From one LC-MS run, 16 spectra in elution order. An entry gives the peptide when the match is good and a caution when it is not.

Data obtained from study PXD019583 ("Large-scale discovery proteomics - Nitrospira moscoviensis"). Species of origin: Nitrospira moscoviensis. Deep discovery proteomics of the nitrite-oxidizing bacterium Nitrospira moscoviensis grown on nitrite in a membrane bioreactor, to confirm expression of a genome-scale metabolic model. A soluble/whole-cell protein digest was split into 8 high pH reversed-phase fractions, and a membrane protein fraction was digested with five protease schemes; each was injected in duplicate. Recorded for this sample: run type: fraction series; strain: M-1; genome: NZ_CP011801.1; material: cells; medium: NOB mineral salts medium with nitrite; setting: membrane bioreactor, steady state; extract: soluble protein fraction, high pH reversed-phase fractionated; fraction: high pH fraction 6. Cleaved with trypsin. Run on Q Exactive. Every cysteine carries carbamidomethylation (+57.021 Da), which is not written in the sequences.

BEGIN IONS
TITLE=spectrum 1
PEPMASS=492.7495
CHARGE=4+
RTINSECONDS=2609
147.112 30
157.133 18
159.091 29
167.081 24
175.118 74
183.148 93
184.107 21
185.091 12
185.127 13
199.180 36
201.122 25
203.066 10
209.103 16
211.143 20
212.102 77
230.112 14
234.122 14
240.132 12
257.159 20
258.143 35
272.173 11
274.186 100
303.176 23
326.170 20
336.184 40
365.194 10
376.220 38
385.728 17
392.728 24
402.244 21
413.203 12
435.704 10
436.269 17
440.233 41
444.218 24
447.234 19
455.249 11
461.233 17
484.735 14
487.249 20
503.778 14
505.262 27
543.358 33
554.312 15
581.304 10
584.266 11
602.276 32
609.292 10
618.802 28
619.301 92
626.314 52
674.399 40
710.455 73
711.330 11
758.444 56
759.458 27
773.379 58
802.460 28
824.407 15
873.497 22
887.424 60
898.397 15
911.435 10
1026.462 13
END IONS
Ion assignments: y1 +K (147.11), y3 +TQ (376.22), y4 +E (505.26), y5 +N (619.30), b2 +PL (211.14), b3 +D (326.17), b4 +S (413.20), b8(2+) (461.23), b11(2+) +ISD (618.80), b16(2+) (911.44), y2-18 (257.16), y2-17 (258.14), y4-18 (487.25), y5-17 (602.28), a2 (183.15), Imm-W (159.09)
Rank 1: PLDSHKGWISDINETQK (99%)
Formula: C86H134N24O29
Mass error: -3.0 ppm
Cleavages seen: 9 of 16
Stretches of unproven order: P1-L2, H5-W8, I9-D11, T15-Q16

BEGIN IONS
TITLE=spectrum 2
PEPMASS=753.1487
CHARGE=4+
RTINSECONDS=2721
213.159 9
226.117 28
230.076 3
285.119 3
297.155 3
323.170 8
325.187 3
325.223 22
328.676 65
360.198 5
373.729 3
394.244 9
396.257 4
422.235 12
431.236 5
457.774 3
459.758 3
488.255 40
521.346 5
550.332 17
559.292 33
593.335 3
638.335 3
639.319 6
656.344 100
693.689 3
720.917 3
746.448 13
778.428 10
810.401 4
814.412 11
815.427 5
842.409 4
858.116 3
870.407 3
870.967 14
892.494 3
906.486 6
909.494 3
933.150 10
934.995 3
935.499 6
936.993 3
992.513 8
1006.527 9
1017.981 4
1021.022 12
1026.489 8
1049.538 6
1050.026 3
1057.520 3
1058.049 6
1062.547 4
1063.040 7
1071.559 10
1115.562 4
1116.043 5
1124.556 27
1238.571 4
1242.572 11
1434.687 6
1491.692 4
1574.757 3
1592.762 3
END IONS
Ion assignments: y3 +ANR (360.20), y4 +A (431.24), y5 +G (488.26), y6 +A (559.29), y7 +P (656.34), y7(2+) (328.68), y9 +GT (814.41), y14 (1242.57), y18(2+) (842.41), y22(2+) (1026.49), y24(2+) +PV (1124.56), y27(3+) +PVK (858.12), y30(3+) +PGA (933.15), b2 +LV (213.16), y7-17 (639.32), y22-17(2+) (1017.98), y24-17(2+) (1116.04), int(PGA) (226.12), int(GDG) (230.08), int(PAGA) (297.16), int(PGAP) (323.17), int(VPGA) (325.19), int(PVK) (325.22), int(APVK) (396.26), int(PGAPV) (422.24), int(PVKPV) (521.35), int(PGAPVK) (550.33)
Rank 1: LVPGAPVKPVPAAEAVRN(deam)GQAGDGTPAGAANR (80%)

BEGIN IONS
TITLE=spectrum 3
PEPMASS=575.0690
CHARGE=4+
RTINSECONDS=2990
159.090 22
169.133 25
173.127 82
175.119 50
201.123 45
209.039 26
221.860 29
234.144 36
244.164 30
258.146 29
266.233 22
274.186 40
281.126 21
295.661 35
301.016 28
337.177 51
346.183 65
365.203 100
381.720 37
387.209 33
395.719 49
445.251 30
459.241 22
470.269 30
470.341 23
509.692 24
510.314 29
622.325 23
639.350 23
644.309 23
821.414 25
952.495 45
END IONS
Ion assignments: y1 +R (175.12), y2 +V (274.19), y4 +HV (510.31), y5 +E (639.35), y8 +NQA (952.50), b3 +RAH (365.20), b5(2+) +PQ (295.66), b6(2+) +T (346.18), b7(2+) +V (395.72), b8(2+) +V (445.25), y5-17 (622.33), y7-17 (821.41), b6-18(2+) (337.18), b7-17(2+) (387.21), int(TV-28) (173.13), int(TV) (201.12), int(GLS) (258.15)
Rank 1: RAHPQTVVVGLSVNQAEHVVR with an M+1 precursor (99%)
Formula: C99H166N34O29
Cleavages seen: 10 of 20
Stretches of unproven order: R1-H3, P4-Q5, V9-V13, N14-A16, H18-V19

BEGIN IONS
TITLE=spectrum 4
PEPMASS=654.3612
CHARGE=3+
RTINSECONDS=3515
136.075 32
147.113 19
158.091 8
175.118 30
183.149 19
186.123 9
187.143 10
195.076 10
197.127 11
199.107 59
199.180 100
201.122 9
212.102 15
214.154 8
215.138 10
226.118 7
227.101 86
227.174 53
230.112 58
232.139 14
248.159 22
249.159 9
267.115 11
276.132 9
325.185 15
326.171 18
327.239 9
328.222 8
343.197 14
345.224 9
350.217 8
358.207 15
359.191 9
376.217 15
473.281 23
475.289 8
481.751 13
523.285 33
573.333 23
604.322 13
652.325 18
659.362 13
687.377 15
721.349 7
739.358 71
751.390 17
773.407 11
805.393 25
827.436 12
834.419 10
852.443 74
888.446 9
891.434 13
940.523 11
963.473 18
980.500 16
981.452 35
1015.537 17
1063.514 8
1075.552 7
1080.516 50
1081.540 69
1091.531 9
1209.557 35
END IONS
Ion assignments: y1 +K (147.11), y5 (475.29), y6 +E (604.32), y9 +GGS (805.39), y11 +PL (1015.54), b2 +GK (186.12), b3-17 (226.12)
Rank 1: GKGTTATLTLPLGGSEALSGK with an M+2 precursor (50%)

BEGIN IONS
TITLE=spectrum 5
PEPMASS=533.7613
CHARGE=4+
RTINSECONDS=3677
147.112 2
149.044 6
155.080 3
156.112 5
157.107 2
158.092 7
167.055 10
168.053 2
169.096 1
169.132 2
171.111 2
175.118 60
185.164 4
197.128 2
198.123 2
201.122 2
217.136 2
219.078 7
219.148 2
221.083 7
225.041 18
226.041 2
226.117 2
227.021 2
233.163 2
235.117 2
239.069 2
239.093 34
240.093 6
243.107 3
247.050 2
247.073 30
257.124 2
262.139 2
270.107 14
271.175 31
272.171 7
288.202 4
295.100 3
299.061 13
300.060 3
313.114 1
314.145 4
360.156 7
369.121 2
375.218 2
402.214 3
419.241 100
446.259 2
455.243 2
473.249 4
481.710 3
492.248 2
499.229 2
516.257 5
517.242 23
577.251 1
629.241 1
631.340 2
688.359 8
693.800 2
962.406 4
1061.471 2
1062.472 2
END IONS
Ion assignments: y1 +K (147.11), y2 +D (262.14), y3 +I (375.22), y4 +A (446.26), y6 +GQ (631.34), y7 +G (688.36), b7 (962.41), b7(2+) (481.71), b8 +V (1061.47), b8 isotope (1062.47)
Rank 1: YHHTFEFVPGDIGGQAIDK with an M+1 precursor (90%)
Formula: C98H139N25O29
Cleavages seen: 8 of 18
Stretches of unproven order: Y1-F7, P9-I12, G14-Q15

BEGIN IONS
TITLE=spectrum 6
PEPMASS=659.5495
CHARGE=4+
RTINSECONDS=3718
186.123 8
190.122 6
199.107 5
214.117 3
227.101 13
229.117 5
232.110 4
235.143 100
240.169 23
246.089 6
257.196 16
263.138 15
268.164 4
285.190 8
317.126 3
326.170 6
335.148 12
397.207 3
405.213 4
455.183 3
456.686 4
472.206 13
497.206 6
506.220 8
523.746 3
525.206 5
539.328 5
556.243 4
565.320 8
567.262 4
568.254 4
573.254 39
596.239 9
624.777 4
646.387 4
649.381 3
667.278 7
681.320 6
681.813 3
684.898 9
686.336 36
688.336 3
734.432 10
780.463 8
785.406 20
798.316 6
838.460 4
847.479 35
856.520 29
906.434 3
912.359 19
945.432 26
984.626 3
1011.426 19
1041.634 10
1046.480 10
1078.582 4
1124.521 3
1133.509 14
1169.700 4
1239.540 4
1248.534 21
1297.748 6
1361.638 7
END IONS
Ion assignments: y2 +CR (335.15), y3 +H (472.21), y4 +T (573.25), y5 +I (686.34), y6 +V (785.41), y7 +C (945.43), y8 +T (1046.48), y8(2+) (523.75), y9 +S (1133.51), y9(2+) (567.26), y10 +D (1248.53), y10(2+) (624.78), y11 +L (1361.64), y11(2+) (681.32), b2 +YV (263.14), y3-17 (455.18), a2 (235.14), int(NV-28) (186.12), int(NV) (214.12), int(LD) (229.12), int(MN) (246.09), int(AMN) (317.13)
Rank 1: YVGSDQHAAMNVLDSTCVITHCR with an M+1 precursor (98%)
Formula: C108H172N34O37S3
Cleavages seen: 11 of 22
Stretches of unproven order: Y1-V2, G3-V12, C22-R23

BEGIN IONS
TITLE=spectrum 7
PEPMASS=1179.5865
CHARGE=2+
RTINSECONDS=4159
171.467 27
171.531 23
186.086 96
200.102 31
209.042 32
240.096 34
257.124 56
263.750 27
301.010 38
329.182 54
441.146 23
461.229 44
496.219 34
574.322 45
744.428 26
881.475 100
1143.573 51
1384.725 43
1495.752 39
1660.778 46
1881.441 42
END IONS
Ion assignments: y4 (461.23), y5 +L (574.32), y7 +AV (744.43), y8 +H (881.48), y10 +FD (1143.57), y13 +GAL (1384.73), b2 +AN (186.09), b3 +A (257.12), y3-17 (329.18), y14-17 (1495.75), b3-17 (240.10), b5-17 (496.22), int(AQ) (200.10)
Rank 1: ANAQQANFQGALFDHAVLDQAK with an M+1 precursor (90%)
Formula: C103H157N31O33
Cleavages seen: 8 of 21
Stretches of unproven order: A1-N2, Q4-Q9, G10-L12, F13-D14, A16-V17, D19-K22

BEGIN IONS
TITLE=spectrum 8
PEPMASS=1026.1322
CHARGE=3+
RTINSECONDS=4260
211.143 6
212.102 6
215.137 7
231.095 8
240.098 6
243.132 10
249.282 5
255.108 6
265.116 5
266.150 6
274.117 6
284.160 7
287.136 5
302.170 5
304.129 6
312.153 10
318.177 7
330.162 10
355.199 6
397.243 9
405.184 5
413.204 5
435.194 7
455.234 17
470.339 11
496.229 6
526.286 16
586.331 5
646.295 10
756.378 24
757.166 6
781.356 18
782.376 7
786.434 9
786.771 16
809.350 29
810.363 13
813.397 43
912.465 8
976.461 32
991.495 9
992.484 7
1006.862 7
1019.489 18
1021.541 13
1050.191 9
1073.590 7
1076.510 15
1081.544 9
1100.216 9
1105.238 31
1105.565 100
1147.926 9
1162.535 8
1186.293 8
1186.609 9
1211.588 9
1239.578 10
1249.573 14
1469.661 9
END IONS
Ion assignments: y3 +GNK (318.18), y4 +H (455.23), y6(2+) +GF (330.16), y7 +P (756.38), y8 +G (813.40), y9 +Y (976.46), y10 +W (1162.54), y11 +S (1249.57), b3 +DRY (435.19), b5 +PN (646.30), b6 +Y (809.35), b6(2+) (405.18), b8 +PI (1019.49), b9 +G (1076.51), b10 +Y (1239.58), b12 +TE (1469.66), b2-17 (255.11), a6 (781.36), a8 (991.50), a10 (1211.59), int(GPG) (212.10), int(QGT) (287.14), int(PGFHG) (496.23)
Rank 1: DRYPNYPIGYTEQGTASWYGPGFHGNK with an M+1 precursor (95%) or DRYPNYPIGYTEQ(deam)GTASWYGPGFHGNK (5%)
A deamidated peptide is hard to tell from a heavier isotope of the unmodified one.
Formula: C141H191N37O42
Cleavages seen: 15 of 26
Stretches of unproven order: D1-Y3, P4-N5, P7-I8, T11-E12, Q13-A16, G22-F23, G25-K27

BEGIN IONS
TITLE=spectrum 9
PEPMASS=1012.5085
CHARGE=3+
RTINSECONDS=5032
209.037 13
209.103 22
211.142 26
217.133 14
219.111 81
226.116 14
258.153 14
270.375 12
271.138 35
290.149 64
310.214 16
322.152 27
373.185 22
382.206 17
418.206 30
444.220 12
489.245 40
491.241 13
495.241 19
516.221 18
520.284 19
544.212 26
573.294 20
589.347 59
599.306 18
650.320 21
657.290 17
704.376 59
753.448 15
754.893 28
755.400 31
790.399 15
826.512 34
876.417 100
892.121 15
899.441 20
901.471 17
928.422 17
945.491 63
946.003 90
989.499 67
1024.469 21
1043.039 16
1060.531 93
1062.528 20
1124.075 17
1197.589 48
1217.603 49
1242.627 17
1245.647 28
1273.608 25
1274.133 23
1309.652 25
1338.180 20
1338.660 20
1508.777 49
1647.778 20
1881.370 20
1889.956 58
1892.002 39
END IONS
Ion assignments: y5 (589.35), y6 +D (704.38), y8 +GD (876.42), y9 +I (989.50), y10 +A (1060.53), y11 +H (1197.59), y11(2+) (599.31), y14 +PLT (1508.78), y14(2+) (754.89), y15(2+) +A (790.40), y19 (1889.96), y19(2+) (945.49), y22(2+) +YGH (1124.08), b2 +AF (219.11), b3 +A (290.15), b5 +AG (418.21), b6 +A (489.25), b14(2+) (650.32), int(HA) (209.10), int(PL) (211.14), int(AAGA) (271.14), int(PGGVA) (382.21), int(PLTHA) (520.28), y14(2+) isotope (755.40)
Rank 1: AFAAGALGEYGHPGGVAPLTHAIGDDMAIVR with an M+1 precursor (90%)
Formula: C135H208N38O40S
Cleavages seen: 15 of 30
Stretches of unproven order: A1-F2, A4-G5, L7-E9, Y10-H12, P13-G14, G15-V16, P18-T20, G24-D25, M27-R31

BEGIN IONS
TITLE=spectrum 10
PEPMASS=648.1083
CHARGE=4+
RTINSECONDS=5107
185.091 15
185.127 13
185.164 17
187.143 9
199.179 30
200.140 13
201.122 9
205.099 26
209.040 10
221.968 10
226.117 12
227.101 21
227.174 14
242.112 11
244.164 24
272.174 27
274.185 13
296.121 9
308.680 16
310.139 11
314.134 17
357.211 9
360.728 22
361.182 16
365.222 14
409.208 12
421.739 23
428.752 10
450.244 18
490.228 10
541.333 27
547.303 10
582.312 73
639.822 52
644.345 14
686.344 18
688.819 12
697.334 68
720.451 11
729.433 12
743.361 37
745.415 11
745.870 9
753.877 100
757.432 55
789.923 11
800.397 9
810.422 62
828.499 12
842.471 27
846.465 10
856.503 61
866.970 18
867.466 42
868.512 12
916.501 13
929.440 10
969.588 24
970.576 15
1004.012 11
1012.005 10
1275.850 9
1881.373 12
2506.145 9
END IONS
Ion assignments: y5 (720.45), y5(2+) (360.73), y9(2+) (582.31), y10(2+) +D (639.82), y11(2+) +D (697.33), y12(2+) +I (753.88), y13(2+) +I (810.42), y14(2+) +L (866.97), y15(2+) +V (916.50), b2 +IA (185.13), b5 +AHG (450.24), b6 +P (547.30), b7 +P (644.35), b8 +L (757.43), b9 +V (856.50), b9(2+) (428.75), b10 +L (969.59), y11-17(2+) (688.82), a8 (729.43), int(LI-28) (199.18), int(LI) (227.17), y14(2+) isotope (867.47)
Rank 1: IAAHGPPLVLIIDDQEADRYILR with an M+1 precursor (99%)
Formula: C117H190N32O34
Cleavages seen: 12 of 22
Stretches of unproven order: I1-A2, A3-G5, Q15-D18, R19-R23

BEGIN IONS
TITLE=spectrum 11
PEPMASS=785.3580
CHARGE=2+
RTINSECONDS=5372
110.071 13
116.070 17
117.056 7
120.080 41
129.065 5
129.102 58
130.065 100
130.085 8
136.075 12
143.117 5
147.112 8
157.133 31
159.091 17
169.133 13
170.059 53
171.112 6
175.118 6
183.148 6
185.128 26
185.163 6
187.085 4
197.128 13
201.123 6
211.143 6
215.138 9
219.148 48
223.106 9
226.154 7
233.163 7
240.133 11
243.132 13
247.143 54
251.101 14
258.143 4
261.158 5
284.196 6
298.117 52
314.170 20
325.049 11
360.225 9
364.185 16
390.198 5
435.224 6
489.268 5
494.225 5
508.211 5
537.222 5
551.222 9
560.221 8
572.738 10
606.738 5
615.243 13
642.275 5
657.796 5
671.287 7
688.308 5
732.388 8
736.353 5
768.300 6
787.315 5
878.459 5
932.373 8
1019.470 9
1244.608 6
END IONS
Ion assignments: y1 +P (116.07), b2 +VF (247.14), b3 +I (360.23), b4 +E (489.27), b6 +KD (732.39), b10(2+) (671.29), y2-18 (211.14), a2 (219.15), int(FIE) (390.20), Imm-F (120.08), Imm-W (159.09)
Rank 1: VFIEKDEWQLLP with an iron(III) ion in place of three protons (+52.911 Da); the site is not settled (70%)

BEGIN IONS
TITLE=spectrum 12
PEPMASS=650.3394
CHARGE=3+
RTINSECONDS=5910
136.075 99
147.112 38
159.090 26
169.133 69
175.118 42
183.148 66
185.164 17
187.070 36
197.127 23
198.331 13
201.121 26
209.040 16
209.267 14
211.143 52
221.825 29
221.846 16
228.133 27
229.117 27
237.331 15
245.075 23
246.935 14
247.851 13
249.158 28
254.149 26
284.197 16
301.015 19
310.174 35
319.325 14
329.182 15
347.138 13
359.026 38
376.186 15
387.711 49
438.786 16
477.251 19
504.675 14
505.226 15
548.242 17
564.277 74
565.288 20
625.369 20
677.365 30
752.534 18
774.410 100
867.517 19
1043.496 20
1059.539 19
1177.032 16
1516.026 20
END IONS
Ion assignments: y1 +K (147.11), y4 +MQA (477.25), y5 +S (564.28), y6 +L (677.37), y7 +P (774.41), y7(2+) (387.71), y10 +GEV (1059.54), y2-17 (201.12), y3-17 (329.18), b3-18 (254.15), int(SMQ) (347.14), int(FLD) (376.19), int(FLDE) (505.23)
Rank 1: GTLFLDEIGEVPLSMQAK with an M+1 precursor (90%)
Formula: C87H142N20O28S
Cleavages seen: 6 of 17
Stretches of unproven order: G1-I8, G9-V11, M15-A17

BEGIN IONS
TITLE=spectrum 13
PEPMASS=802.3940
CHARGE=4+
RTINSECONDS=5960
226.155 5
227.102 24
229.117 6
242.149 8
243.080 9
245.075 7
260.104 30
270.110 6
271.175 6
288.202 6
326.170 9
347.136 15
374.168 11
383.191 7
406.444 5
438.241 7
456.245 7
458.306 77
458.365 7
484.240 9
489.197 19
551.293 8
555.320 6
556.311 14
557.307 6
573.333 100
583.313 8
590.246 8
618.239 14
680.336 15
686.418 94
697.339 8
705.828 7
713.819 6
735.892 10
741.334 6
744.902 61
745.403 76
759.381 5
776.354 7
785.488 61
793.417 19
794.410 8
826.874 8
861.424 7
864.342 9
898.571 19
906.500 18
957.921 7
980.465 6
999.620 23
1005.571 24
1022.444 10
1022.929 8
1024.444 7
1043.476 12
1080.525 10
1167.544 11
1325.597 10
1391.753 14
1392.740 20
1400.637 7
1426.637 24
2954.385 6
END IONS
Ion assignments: y2 +LR (288.20), y4 +GL (458.31), y5 +N(deam) (573.33), y6 +L (686.42), y7 +V (785.49), y8 +I (898.57), y9 +T (999.62), b2 +MQ (260.10), b3 +S (347.14), b9 (1043.48), b12 +PGQ (1325.60), b13 +T (1426.64), b13(2+) (713.82), b15(2+) +PE (826.87), b17(2+) +FD (957.92), b18(2+) +E (1022.44), y2-17 (271.18), y5-17 (556.31), b2-17 (243.08), int(EP) (227.10), int(LN(deam)) (229.12), int(DE) (245.08), int(PEF) (374.17), int(PEFD) (489.20), int(PEFDE) (618.24), int(PAGWRE) (697.34)
Rank 1: MQSPAGWREPGQTPEFDEYTIVLN(deam)GLLR with an M+1 precursor (90%)
Formula: C143H217N37O45S
Cleavages seen: 15 of 27
Stretches of unproven order: M1-Q2, P4-E9, P10-Q12, P14-E15, F16-D17, G25-L26, L27-R28

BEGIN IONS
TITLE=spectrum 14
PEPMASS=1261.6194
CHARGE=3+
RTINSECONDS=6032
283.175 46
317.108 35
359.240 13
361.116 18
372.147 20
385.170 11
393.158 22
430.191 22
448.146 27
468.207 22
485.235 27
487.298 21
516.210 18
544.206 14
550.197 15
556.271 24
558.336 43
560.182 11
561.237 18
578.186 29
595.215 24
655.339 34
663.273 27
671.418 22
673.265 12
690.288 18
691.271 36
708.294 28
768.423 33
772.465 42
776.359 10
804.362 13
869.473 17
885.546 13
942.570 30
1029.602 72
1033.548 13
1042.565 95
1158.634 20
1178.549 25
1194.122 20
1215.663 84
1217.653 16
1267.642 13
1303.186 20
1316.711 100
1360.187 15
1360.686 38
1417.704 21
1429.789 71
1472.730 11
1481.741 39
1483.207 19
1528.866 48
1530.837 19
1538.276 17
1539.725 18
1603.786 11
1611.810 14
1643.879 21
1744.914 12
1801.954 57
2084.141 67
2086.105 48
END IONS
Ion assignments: y3 +IAR (359.24), y4 +Q (487.30), y5 +A (558.34), y6 +I (671.42), y7 +T (772.47), y8 +L (885.55), y9 +G (942.57), y10 +S (1029.60), y11 +E (1158.63), y12 +G (1215.66), y13 +T (1316.71), y14 +L (1429.79), y15 +V (1528.87), y16 +D (1643.88), y17 +T (1744.91), y18 +G (1801.95), y21 +PGK (2084.14), y21(2+) (1042.57), y24(2+) +SSE (1194.12), y25(2+) +F (1267.64), y26(2+) +A (1303.19), y27(2+) +N(deam) (1360.69), y28(2+) +N (1417.70), y30(2+) +GA (1481.74), y31(2+) +L (1538.28), y32(2+) +F (1611.81), b4 (430.19), b5 +M (561.24), b6 +F (708.29), y21-18(2+) (1033.55), y30-18(2+) (1472.73), b5-17 (544.21), b6-18 (690.29), b6-17 (691.27), b7-17 (804.36), int(PGK) (283.18), int(SDN) (317.11), int(DNM) (361.12), int(ANN(deam)A) (372.15), int(NMF) (393.16), int(SDNM) (448.15), int(PGKGTD) (556.27)
Rank 1: ISDNMFLGANN(deam)AFSSEPGKGTDVLTGESGLTIAQIAR (65%) or ISDNMFLGAN(deam)NAFSSEPGKGTDVLTGESGLTIAQIAR (35%)
Localization is not certain.

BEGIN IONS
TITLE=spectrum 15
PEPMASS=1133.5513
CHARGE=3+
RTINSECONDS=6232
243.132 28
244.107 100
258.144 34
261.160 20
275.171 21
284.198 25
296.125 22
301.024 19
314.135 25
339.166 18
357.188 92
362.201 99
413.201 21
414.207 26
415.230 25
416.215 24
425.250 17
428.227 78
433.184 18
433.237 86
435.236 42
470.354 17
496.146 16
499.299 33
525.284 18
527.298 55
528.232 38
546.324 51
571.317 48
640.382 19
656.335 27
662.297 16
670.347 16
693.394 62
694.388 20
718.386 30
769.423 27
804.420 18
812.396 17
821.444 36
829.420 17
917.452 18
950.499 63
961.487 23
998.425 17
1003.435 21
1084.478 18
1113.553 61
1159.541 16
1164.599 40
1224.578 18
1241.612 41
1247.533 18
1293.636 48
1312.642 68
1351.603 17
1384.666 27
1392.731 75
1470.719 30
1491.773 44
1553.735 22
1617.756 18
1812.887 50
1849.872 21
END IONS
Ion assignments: y2 +QK (275.17), y3 +S (362.20), y4 +A (433.24), y5 +L (546.32), y6 +F (693.39), y7 +Q (821.44), y8 +E (950.50), y9 +Y (1113.55), y10 +Q (1241.61), y11 +A (1312.64), y13 +SA (1470.72), y14 +M(ox) (1617.76), b2 +GW (244.11), b3 +I (357.19), b4 +A (428.23), b5 +V (527.30), b6 +I (640.38), b7 +E (769.42), y2-17 (258.14), y4-18 (415.23), y4-17 (416.22), y7-17 (804.42), y10-17 (1224.58), b11-17 (1164.60), a5 (499.30), int(IE) (243.13), int(FL) (261.16), int(IAV) (284.20), int(PSE-18) (296.13), int(PSE) (314.14), int(LSN(deam)P) (413.20), int(PSEVD) (528.23)
Rank 1: GWIAVIELSN(deam)PSEVDGLM(ox)SAAQYEQFLASQK (55%) or GWIAVIELSNPSEVDGLM(ox)SAAQYEQFLASQK with an M+1 precursor (35%)
A deamidated peptide is hard to tell from a heavier isotope of the unmodified one.

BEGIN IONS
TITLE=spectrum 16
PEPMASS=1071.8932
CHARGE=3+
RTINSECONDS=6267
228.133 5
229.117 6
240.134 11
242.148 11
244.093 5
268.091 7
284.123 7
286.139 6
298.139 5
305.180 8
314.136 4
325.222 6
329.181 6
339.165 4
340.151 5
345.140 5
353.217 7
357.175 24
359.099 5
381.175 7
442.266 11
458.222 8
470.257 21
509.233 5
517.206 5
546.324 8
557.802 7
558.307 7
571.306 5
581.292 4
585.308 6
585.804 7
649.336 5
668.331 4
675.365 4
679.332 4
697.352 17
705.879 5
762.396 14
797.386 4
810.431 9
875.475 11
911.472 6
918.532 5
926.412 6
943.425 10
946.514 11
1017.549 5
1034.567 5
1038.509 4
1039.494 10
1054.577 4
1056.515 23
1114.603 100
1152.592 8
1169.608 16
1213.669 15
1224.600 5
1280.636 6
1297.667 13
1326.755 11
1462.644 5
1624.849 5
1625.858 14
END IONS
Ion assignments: y3 +TGK (305.18), y5 +QI (546.32), y6 +E (675.37), y7 +S (762.40), y8 +L (875.48), y9 +A (946.51), y10 +A (1017.55), y11 +P (1114.60), y11(2+) (557.80), y12 +V (1213.67), y13 +L (1326.76), b3 +LGD (286.14), b4 +A (357.18), b5 +I (470.26), b6 +T (571.31), b9 +NEE (943.43), b10 +L (1056.52), b11 +L (1169.61), b12 +Q (1297.67), y6-18(2+) (329.18), b4-18 (339.17), b7-17 (668.33), b9-17 (926.41), b10-18 (1038.51), b10-17 (1039.49), b12-17 (1280.64), a5 (442.27), int(LD) (229.12), int(PAA) (240.13), int(LQ) (242.15), int(NE) (244.09), int(TNE) (345.14), int(PAAL) (353.22), int(ITNE) (458.22), int(QLDC) (517.21), y11(2+) isotope (558.31)
Rank 1: LGDAITNEELLQLDCTVLVPAALSEQITGK with an M+2 precursor (99%)
Formula: C139H235N35O49S
Cleavages seen: 18 of 29
Stretches of unproven order: L1-D3, N7-E9, L13-V17, Q26-I27, T28-K30